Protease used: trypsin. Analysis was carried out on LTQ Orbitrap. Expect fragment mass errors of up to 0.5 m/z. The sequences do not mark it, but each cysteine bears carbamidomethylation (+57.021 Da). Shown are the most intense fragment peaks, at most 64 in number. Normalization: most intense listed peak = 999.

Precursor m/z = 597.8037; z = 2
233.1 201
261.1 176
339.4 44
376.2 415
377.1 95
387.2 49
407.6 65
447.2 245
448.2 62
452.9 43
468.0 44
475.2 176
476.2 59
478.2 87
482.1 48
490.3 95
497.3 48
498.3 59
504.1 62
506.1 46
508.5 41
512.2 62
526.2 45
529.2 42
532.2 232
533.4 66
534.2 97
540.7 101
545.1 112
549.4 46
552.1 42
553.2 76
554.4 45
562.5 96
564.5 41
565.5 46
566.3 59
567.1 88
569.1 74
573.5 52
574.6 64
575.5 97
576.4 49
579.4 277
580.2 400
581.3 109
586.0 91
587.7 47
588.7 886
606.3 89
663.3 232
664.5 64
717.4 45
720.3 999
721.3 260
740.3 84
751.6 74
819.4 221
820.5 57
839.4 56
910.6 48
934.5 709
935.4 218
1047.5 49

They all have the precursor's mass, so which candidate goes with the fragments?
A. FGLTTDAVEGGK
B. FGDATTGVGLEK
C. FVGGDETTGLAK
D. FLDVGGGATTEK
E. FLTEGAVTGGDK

FLDVGGGATTEK, choice D.

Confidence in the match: firm, 99%
Identified fragments: {"233.1": "a2", "261.1": "b2", "376.2": "b3", "377.1": "y3", "447.2": "a4", "475.2": "b4", "476.2": "b4 isotope", "478.2": "y4", "532.2": "b5", "533.4": "b5 isotope", "549.4": "y5", "588.7": "prec-H2O++", "606.3": "y6", "663.3": "y7", "664.5": "y7 isotope", "717.4": "b8", "720.3": "y8", "721.3": "y8 isotope", "819.4": "y9", "820.5": "y9 isotope", "934.5": "y10", "935.4": "y10 isotope", "1047.5": "y11"}